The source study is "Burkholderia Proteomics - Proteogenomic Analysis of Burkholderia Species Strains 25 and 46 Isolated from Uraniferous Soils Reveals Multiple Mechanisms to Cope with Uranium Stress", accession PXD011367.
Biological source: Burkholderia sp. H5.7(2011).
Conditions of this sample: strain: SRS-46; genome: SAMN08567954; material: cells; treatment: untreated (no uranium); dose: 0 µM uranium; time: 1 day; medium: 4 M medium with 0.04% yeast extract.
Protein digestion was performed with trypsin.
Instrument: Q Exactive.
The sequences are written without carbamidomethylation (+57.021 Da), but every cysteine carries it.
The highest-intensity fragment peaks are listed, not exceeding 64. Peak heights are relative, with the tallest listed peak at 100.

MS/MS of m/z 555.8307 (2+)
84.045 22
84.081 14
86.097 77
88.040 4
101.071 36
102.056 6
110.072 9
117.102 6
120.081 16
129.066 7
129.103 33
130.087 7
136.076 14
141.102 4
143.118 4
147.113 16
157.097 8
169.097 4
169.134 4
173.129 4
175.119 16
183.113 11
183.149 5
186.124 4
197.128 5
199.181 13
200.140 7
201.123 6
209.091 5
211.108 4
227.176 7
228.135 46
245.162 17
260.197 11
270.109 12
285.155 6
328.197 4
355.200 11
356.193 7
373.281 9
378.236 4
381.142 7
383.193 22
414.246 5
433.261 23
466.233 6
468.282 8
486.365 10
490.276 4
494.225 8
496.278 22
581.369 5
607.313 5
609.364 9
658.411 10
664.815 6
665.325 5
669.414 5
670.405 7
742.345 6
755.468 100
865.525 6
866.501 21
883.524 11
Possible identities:
1. AGVQPGDIILK [99%]
Formula: C50H87N13O15
Precursor mass error: +2.1 ppm
Backbone bonds with an ion: 8 of 10
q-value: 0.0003
Peak annotations: imm. Q-NH3 at 84.05 | imm. K-NH3 at 84.08 | imm. L/I at 86.10 | imm. D at 88.04 | a2+ at 101.07 | b2+ at 129.07 | y1-H2O+ at 129.10 | y1-NH3+ at 130.09 | y1+ at 147.11 | int. GV at 157.10 | int. II-CO at 199.18 | a3+ at 200.14 | int. II at 227.18 | b3+ at 228.14 | y2+ at 260.20 | int. PGD at 270.11 | int. GVQ at 285.16 | a4+ at 328.20 | b4+ at 356.19 | y3+ at 373.28 | y7++ at 378.24 | int. PGDI at 383.19 | y8-H2O++ at 433.26 | y4+ at 486.37 | int. PGDII at 496.28 | int. PGDIIL at 609.36 | y6+ at 658.41 | y7+ at 755.47 | y8-NH3+ at 866.50 | y8+ at 883.52